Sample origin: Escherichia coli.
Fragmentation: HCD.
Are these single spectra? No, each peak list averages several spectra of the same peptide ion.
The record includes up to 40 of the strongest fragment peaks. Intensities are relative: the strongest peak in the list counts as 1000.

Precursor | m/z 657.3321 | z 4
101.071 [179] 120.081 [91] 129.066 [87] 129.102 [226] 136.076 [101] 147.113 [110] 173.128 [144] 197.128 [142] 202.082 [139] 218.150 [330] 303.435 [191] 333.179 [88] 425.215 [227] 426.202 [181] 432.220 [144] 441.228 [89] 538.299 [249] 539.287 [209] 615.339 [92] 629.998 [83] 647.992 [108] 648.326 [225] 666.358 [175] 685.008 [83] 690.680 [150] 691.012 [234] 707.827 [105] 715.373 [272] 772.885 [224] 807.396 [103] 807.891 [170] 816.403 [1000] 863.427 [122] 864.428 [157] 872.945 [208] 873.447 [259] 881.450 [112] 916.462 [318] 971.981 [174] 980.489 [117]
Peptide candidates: {"Q(pyro)ISNLQQSISDAEQRGENALKDAK": 0.99}
PTMs: cyclisation to pyroglutamate on Q1; Molecular formula: C108H180N34O42; Calculated mass: 2625.2994 Da; Share of listed intensity explained: 63%; Cleavages seen: 12 of 23; Order not shown by the fragments: Q1-N4, A12-E13, Q14-K21
Peaks accounted for:
mz,ion
816.403,y15^2
218.150,y2
916.462,y17^2
715.373,y13^2
873.447,y16^2 13C
129.102,y1-H2O
772.885,y14^2
539.287,b5
872.945,y16^2
426.202,b4
101.071,Q immonium
971.981,y18-NH3^2
807.891,y15-NH3^2
864.428,b8-H2O
197.128,a2
202.082,int SN
980.489,y18^2
147.113,y1
807.396,y15-H2O^2
615.339,y11^2
333.179,y3